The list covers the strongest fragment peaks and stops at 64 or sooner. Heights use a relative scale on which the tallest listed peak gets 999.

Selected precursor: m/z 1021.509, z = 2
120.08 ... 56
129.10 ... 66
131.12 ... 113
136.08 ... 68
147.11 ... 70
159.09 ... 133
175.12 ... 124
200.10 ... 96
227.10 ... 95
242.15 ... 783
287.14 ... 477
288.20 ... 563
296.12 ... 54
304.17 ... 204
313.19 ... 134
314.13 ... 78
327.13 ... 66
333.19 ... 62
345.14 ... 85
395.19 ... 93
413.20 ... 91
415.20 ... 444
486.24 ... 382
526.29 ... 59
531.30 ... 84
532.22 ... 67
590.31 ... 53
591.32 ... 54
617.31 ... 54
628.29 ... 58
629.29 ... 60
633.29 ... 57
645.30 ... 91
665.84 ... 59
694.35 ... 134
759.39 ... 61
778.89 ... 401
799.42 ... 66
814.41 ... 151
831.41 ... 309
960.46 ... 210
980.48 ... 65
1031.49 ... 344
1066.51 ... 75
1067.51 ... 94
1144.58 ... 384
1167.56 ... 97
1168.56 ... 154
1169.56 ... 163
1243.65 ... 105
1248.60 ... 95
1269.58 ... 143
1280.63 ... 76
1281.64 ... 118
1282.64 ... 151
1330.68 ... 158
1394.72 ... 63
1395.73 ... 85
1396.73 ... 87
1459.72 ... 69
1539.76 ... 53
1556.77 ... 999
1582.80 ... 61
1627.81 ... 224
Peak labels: imm Y at 136.08 | y1 at 175.12 | internal QA at 200.10 | internal PE at 227.10 | internal LQ at 242.15 | b2 at 287.14 | y2 at 288.20 | internal PES-H2O at 296.12 | internal LQA at 313.19 | internal PES at 314.13 | internal PESV at 413.20 | b3 at 415.20 | b4 at 486.24 | y11(2+) at 665.84 | y5 at 694.35 | y13(2+) at 778.89 | y14(2+) at 814.41 | y6 at 831.41 | y7 at 960.46 | y8 at 1031.49 | y9 at 1144.58 | y10 at 1243.65 | y11 at 1330.68 | y12 at 1459.72 | y13-NH3 at 1539.76 | y13 at 1556.77 | y14 at 1627.81
First choice: [+42.0106]-MLQAPESVLAEHYQDLR
Reliability: 90%
PTMs: acetylation on the N-terminus; Chemical formula: C89H140N24O29S; Calculated monoisotopic mass: 2040.9939 Da; Backbone bonds with an ion: 13 of 16; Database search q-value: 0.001; Protein match: Nucleoside diphosphate kinase, mitochondrial (NME4, O00746); Species: Homo sapiens; Order not fixed by the main ion series: M1-L2, Y13-D15

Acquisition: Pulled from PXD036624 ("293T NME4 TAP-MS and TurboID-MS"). The sample is from Homo sapiens. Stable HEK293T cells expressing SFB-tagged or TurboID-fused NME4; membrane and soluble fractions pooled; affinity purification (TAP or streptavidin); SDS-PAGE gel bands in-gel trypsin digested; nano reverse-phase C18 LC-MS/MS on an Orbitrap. Experimental condition: strain: HEK293T; material: cells; treatment: bait: NME4. For digestion, trypsin was used. Instrument = Q Exactive HF; fragmentation = HCD.